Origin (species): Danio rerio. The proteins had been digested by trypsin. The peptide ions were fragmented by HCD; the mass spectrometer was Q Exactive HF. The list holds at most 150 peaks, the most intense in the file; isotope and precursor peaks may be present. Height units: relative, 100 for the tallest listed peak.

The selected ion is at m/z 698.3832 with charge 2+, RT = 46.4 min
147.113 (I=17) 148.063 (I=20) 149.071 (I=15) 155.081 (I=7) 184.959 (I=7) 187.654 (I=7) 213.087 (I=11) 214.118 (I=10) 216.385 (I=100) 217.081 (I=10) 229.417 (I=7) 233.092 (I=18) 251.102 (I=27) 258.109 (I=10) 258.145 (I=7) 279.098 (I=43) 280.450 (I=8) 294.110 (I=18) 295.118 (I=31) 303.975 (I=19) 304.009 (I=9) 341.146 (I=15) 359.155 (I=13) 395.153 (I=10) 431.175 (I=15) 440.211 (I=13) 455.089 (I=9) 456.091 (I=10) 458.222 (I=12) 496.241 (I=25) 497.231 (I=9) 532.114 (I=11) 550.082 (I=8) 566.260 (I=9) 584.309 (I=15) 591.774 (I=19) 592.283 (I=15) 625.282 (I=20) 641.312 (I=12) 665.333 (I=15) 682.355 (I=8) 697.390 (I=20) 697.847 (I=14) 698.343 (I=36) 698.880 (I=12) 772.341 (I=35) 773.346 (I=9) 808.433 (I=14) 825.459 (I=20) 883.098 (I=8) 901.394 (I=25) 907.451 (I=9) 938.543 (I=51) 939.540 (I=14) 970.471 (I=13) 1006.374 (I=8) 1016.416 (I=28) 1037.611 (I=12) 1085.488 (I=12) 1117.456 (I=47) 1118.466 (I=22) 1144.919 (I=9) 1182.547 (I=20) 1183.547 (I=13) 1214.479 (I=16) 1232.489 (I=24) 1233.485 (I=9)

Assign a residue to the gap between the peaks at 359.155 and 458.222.
The gap equals 99.067 and corresponds to valine (V), which has a residue mass of 99.068.

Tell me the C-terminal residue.
Lysine, written K.

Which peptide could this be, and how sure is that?
AADTVIQLAQTHK
Match confidence: firm
Not ruled out: nothing close

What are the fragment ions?
147.11 y1 | 258.11 b3 | 341.15 b4-H2O | 359.16 b4 | 440.21 b5-H2O | 458.22 b5 | 584.31 y5 | 808.43 y7-NH3 | 825.46 y7 | 938.54 y8 | 939.54 y8 M+1 | 1037.61 y9

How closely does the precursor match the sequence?
m/z (calc) = 698.3832; error = 0.0 ppm.

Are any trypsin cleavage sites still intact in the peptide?
No missed cleavages.

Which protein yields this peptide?
Branched-chain-amino-acid aminotransferase (bcat1, Q6PC10), residues 28 to 40.

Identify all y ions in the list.
y1, y5, y7, y8 and y9.